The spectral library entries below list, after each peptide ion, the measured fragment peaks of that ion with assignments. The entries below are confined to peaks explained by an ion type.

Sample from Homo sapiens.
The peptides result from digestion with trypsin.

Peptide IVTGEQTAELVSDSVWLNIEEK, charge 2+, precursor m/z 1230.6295
<peaks>
> 147.112=7 (y1+)
> 159.091=8 (imm. W)
> 173.128=6 (internal VT-CO)
> 185.163=10 (a2+)
> 201.121=7 (internal VT)
> 258.107=9 (internal EQ)
> 258.144=7 (y2-H2O+)
> 288.119=17 (internal TGE)
> 387.186=33 (y3-H2O+)
> 405.201=12 (y3+)
> 518.281=8 (y4+)
> 632.322=93 (y5+)
> 745.406=48 (y6+)
> 800.412=11 (b8+)
> 929.453=41 (b9+)
> 931.489=84 (y7+)
> 1117.580=36 (y9+)
> 1232.623=31 (y10+)
> 1319.648=100 (y11+)
> 1418.709=58 (y12+)
> 1531.803=38 (y13+)
> 1660.842=53 (y14+)
</peaks>
Est. probability: 0.99

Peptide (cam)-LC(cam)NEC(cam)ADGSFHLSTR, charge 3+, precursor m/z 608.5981
<peaks>
> 143.119=100 (a1+)
> 175.120=14 (y1+)
> 303.151=8 (a2+)
> 307.177=6 (y5++)
> 331.147=7 (b2+)
> 363.201=20 (y3+)
> 404.125=8 (internal C(cam)NE)
> 476.286=22 (y4+)
> 613.344=23 (y5+)
> 760.413=9 (y6+)
> 818.829=6 (y14-NH3++)
> 825.348=22 (b14++)
> 827.350=13 (y14++)
> 847.456=6 (y7+)
> 886.455=68 (y8-H2O+)
> 904.468=14 (y8+)
> 1019.504=22 (y9+)
> 1090.533=31 (y10+)
> 1250.563=23 (y11+)
> 1379.618=9 (y12+)
> 1493.660=12 (y13+)
</peaks>
Est. probability: 0.85

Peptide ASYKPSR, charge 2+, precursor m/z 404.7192
<peaks>
> 159.076=4 (b2+)
> 175.118=13 (y1+)
> 185.092=2 (internal PS)
> 235.639=2 (y4-NH3++)
> 244.153=4 (y4++)
> 245.123=2 (y2-NH3+)
> 262.150=2 (y2+)
> 292.165=10 (internal YK)
> 304.128=2 (b3-H2O+)
> 341.191=3 (y3-H2O+)
> 342.176=5 (y3-NH3+)
> 359.202=100 (y3+)
> 470.272=2 (y4-NH3+)
> 487.297=41 (y4+)
> 650.359=39 (y5+)
> 737.392=34 (y6+)
> 808.429=34 (precursor+)
</peaks>
Est. probability: 0.99

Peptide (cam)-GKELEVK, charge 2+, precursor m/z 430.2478
<peaks>
> 147.114=31 (y1+)
> 226.120=2 (b2-NH3+)
> 228.171=4 (y2-H2O+)
> 243.147=11 (b2+)
> 246.183=32 (y2+)
> 357.213=4 (y3-H2O+)
> 375.224=4 (y3+)
> 471.245=4 (internal ELEV)
> 488.311=12 (y4+)
> 596.302=3 (b5-H2O+)
> 599.342=13 (y5-H2O+)
> 614.317=14 (b5+)
> 617.355=71 (y5+)
> 713.387=2 (b6+)
> 745.444=6 (y6+)
> 859.488=100 (precursor+)
</peaks>
Est. probability: 0.85

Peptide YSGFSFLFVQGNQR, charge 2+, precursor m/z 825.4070
<peaks>
> 175.119=10 (y1+)
> 223.107=5 (a2+)
> 233.092=5 (b2-H2O+)
> 251.102=6 (b2+)
> 290.112=16 (b3-H2O+)
> 292.127=8 (internal SGF)
> 474.241=24 (y4+)
> 602.299=39 (y5+)
> 701.369=43 (y6+)
> 848.436=100 (y7+)
> 961.519=70 (y8+)
> 1108.591=40 (y9+)
> 1195.615=66 (y10+)
> 1399.704=12 (y12+)
</peaks>
Est. probability: 0.99